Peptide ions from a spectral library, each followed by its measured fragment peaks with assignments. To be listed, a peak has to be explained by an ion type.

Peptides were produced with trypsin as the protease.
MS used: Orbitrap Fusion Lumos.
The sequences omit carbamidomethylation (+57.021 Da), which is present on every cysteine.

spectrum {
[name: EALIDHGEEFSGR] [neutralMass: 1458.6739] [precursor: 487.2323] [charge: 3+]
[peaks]
m=102.055 i=212 <a1+>
m=110.071 i=197 <Imm-H>
m=120.081 i=214 <Imm-F>
m=158.092 i=56 <y1-NH3+>
m=173.092 i=188 <a2+>
m=175.119 i=114 <y1+>
m=183.076 i=122 <b2-H2O+>
m=201.087 i=216 <b2+>
m=232.141 i=74 <y2+>
m=296.160 i=121 <b3-H2O+>
m=310.114 i=60 <DHG internal>
m=314.171 i=462 <b3+>
m=319.172 i=352 <y3+>
m=366.177 i=81 <IDH internal>
m=439.158 i=62 <DHGE internal>
m=466.240 i=306 <y4+>
m=577.271 i=40 <y5-H2O+>
m=595.283 i=232 <y5+>
m=724.327 i=138 <y6+>
m=763.338 i=110 <y7-H2O+>
m=781.346 i=999 <y7+>
m=847.391 i=106 <b8-H2O+>
m=900.394 i=77 <y8-H2O+>
m=918.405 i=942 <y8+>
m=976.430 i=72 <b9-H2O+>
m=1015.419 i=310 <y9-H2O+>
m=1033.432 i=677 <y9+>
m=1128.508 i=224 <y10-H2O+>
m=1146.513 i=597 <y10+>
m=1259.602 i=265 <y11+>
m=1330.638 i=64 <y12+>
}
Confidence: high, 99%

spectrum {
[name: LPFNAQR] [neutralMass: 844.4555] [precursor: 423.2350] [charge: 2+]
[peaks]
m=101.071 i=11 <Imm-Q>
m=112.087 i=24 <Imm-R-NH3>
m=120.080 i=54 <Imm-F>
m=157.108 i=16 <y1-H2O+>
m=158.092 i=138 <y1-NH3+>
m=175.119 i=999 <y1+>
m=183.149 i=56 <a2+>
m=211.144 i=29 <b2+>
m=217.133 i=177 <PF-CO internal>
m=245.128 i=57 <PF internal>
m=286.150 i=35 <y2-NH3+>
m=303.177 i=20 <y2+>
m=359.172 i=25 <PFN internal>
m=374.214 i=61 <y3+>
m=430.205 i=13 <PFNA internal>
m=471.228 i=43 <y4-NH3+>
m=488.256 i=355 <y4+>
m=618.299 i=30 <y5-NH3+>
m=635.325 i=584 <y5+>
m=715.352 i=55 <y6-NH3+>
m=732.378 i=596 <y6+>
}
Confidence: high, 99%

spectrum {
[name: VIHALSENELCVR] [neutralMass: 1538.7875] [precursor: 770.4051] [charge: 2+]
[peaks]
m=110.071 i=496 <Imm-H>
m=133.043 i=252 <Imm-C(cam)>
m=175.119 i=102 <y1+>
m=181.108 i=126 <HA-CO internal>
m=185.165 i=106 <a2+>
m=209.103 i=408 <HA internal>
m=213.159 i=19 <b2+>
m=223.155 i=13 <IH-CO internal>
m=251.150 i=53 <IH internal>
m=274.187 i=23 <y2+>
m=322.186 i=122 <IHA internal>
m=332.208 i=89 <b3-H2O+>
m=350.219 i=547 <b3+>
m=393.260 i=40 <a4+>
m=417.190 i=43 <y3-NH3+>
m=421.255 i=291 <b4+>
m=434.218 i=46 <y3+>
m=435.273 i=16 <IHAL internal>
m=506.344 i=27 <a5+>
m=530.278 i=11 <y4-NH3+>
m=534.339 i=70 <b5+>
m=547.303 i=116 <y4+>
m=676.343 i=31 <y5+>
m=790.386 i=192 <y6+>
m=901.414 i=31 <y7-H2O+>
m=919.427 i=153 <y7+>
m=988.446 i=53 <y8-H2O+>
m=993.495 i=15 <b9+>
m=1006.460 i=793 <y8+>
m=1101.527 i=51 <y9-H2O+>
m=1119.543 i=930 <y9+>
m=1173.563 i=38 <y10-NH3+>
m=1190.580 i=999 <y10+>
m=1309.628 i=170 <y11-H2O+>
m=1327.639 i=901 <y11+>
m=1440.727 i=24 <y12+>
}
Confidence: fairly high, 90%

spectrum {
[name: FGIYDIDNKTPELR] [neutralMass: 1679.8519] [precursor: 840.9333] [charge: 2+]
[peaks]
m=120.081 i=113 <Imm-F>
m=136.076 i=221 <Imm-Y>
m=143.118 i=71 <GI-CO internal>
m=158.092 i=21 <y1-NH3+>
m=171.113 i=43 <GI internal>
m=175.119 i=198 <y1+>
m=177.102 i=44 <a2+>
m=201.123 i=51 <DI-CO internal>
m=205.097 i=231 <b2+>
m=227.101 i=29 <PE internal>
m=229.117 i=26 <DI internal>
m=243.145 i=28 <NK internal>
m=251.102 i=30 <YD-CO internal>
m=271.176 i=26 <y2-NH3+>
m=279.097 i=150 <YD internal>
m=288.202 i=522 <y2+>
m=290.185 i=33 <a3+>
m=318.181 i=319 <b3+>
m=334.174 i=31 <GIY internal>
m=340.188 i=20 <PEL internal>
m=344.144 i=24 <DID internal>
m=344.193 i=25 <NKT internal>
m=358.171 i=20 <DNK internal>
m=392.181 i=128 <IYD internal>
m=417.244 i=21 <y3+>
m=429.244 i=25 <y7++>
m=449.203 i=85 <GIYD internal>
m=453.249 i=64 <a4+>
m=481.248 i=19 <b4+>
m=497.270 i=103 <y4-NH3+>
m=507.207 i=40 <YDID internal>
m=514.298 i=712 <y4+>
m=534.292 i=22 <y9-H2O++>
m=568.276 i=53 <a5+>
m=578.264 i=34 <b5-H2O+>
m=596.270 i=167 <b5+>
m=598.317 i=25 <y5-NH3+>
m=615.344 i=484 <y5+>
m=681.360 i=21 <a6+>
m=709.354 i=17 <b6+>
m=726.410 i=14 <y6-NH3+>
m=743.441 i=239 <y6+>
m=857.482 i=690 <y7+>
m=954.503 i=16 <y8-H2O+>
m=955.481 i=133 <y8-NH3+>
m=972.508 i=999 <y8+>
m=1068.565 i=68 <y9-NH3+>
m=1085.592 i=626 <y9+>
m=1150.546 i=27 <b10-NH3+>
m=1167.561 i=31 <b10+>
m=1182.612 i=26 <y10-H2O+>
m=1183.599 i=88 <y10-NH3+>
m=1200.620 i=847 <y10+>
m=1345.666 i=111 <y11-H2O+>
m=1363.683 i=828 <y11+>
m=1476.770 i=88 <y12+>
m=1533.785 i=127 <y13+>
m=1680.865 i=675 <precursor+>
}
Confidence: high, 99%